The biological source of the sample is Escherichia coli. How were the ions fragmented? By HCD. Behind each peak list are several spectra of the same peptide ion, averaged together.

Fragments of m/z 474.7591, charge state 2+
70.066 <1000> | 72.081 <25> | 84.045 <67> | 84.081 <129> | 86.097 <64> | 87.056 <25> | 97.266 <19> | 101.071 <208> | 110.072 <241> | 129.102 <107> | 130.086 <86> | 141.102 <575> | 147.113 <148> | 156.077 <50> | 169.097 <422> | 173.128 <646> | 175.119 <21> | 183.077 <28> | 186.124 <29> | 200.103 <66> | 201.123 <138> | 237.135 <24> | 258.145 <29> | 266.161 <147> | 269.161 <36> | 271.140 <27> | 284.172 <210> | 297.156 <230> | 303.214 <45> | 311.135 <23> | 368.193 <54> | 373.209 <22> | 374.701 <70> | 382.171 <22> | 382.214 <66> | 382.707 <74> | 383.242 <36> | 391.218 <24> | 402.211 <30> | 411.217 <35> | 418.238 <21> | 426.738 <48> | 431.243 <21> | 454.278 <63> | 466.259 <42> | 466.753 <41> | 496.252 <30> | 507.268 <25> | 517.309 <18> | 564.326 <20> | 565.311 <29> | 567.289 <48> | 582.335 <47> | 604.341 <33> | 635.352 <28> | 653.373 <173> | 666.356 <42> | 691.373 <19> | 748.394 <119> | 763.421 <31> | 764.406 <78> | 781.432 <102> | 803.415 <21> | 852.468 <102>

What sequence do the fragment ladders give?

Neutral mass 947.504 Da (precursor m/z 474.7591, 2+).

y-ion ladder, read starting at the C-terminus, from H2O plus a proton (19.018):
y1 147.113: +128.095 = K
y2 303.214: +156.101 = R
y3 418.238: +115.024 = D
y4 517.309: +99.071 = V
y5 604.341: +87.032 = S
y6 691.373: +87.032 = S
y7 748.394: +57.021 = G
Last y -> MH+ (whole peptide): 200.12 = a gap consistent with L/I + S, or T + V

In the b series, reading runs from the N-terminus and begins at a proton (1.007):
b2 201.123: +200.116 = a gap consistent with L/I + S, or T + V
b3 258.145: +57.022 = G

These steps get as far as [200.116 Da]GSSVDRK, leaving the gaps open.

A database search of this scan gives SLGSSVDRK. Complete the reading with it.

200.116: SL, 200.116 by calculation
Peptide mass: 947.504 Da (calculated).

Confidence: secure, 99%
Peak identities: 173.128 is a2; 147.113 is y1; 201.123 is b2; 84.081 is imm K-17; 748.394 is y7; 129.102 is y1-18; 130.086 is y1-17; 374.701 is y7^2; 86.097 is imm L/I; 303.214 is y2; 604.341 is y5; 258.145 is b3; 72.081 is imm V; 431.243 is y8^2; 418.238 is y3; 691.373 is y6; 517.309 is y4